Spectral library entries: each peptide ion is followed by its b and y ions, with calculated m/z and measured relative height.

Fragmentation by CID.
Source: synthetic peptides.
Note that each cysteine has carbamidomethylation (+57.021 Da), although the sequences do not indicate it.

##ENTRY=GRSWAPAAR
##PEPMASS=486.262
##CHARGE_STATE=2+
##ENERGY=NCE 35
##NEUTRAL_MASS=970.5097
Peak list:
175.119 ... 464 = y1
214.130 ... 232 = b2
243.145 ... 30 = y5++
244.124 ... 40 = b4++
246.156 ... 121 = y2
301.162 ... 131 = b3
317.193 ... 40 = y3
328.169 ... 81 = b6++
336.185 ... 20 = y6++
363.688 ... 91 = b7++
379.701 ... 61 = y7++
399.206 ... 81 = b8++
414.246 ... 797 = y4
457.751 ... 212 = y8++
558.278 ... 575 = b5
655.331 ... 71 = b6
671.362 ... 555 = y6
726.368 ... 373 = b7
758.394 ... 999 = y7
797.405 ... 797 = b8
$$$$

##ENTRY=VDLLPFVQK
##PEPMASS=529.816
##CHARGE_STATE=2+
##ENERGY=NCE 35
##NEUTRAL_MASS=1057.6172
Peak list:
215.103 ... 70 = b2
309.684 ... 20 = y5++
328.187 ... 280 = b3
422.768 ... 120 = y7++
441.271 ... 290 = b4
521.308 ... 40 = y4
618.361 ... 999 = y5
731.445 ... 170 = y6
784.460 ... 10 = b7
844.529 ... 180 = y7
912.519 ... 20 = b8
959.556 ... 20 = y8
$$$$

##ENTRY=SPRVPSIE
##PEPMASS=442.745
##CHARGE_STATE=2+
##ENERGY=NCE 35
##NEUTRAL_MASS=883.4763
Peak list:
148.060 ... 350 = y1
185.092 ... 20 = b2
261.145 ... 170 = y2
312.677 ... 20 = b6++
341.193 ... 100 = b3
348.177 ... 10 = y3
369.219 ... 280 = b7++
399.229 ... 30 = y7++
537.314 ... 30 = b5
544.298 ... 20 = y5
624.346 ... 260 = b6
700.399 ... 20 = y6
737.430 ... 999 = b7
$$$$

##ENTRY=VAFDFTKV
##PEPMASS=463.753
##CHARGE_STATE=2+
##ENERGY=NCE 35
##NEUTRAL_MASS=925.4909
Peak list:
171.113 ... 260 = b2
246.181 ... 50 = y2
318.181 ... 50 = b3
347.229 ... 60 = y3
378.700 ... 220 = y6++
405.213 ... 270 = b7++
414.219 ... 20 = y7++
433.208 ... 100 = b4
494.297 ... 100 = y4
580.277 ... 40 = b5
609.324 ... 180 = y5
681.324 ... 100 = b6
756.393 ... 999 = y6
809.419 ... 240 = b7
827.430 ... 110 = y7
$$$$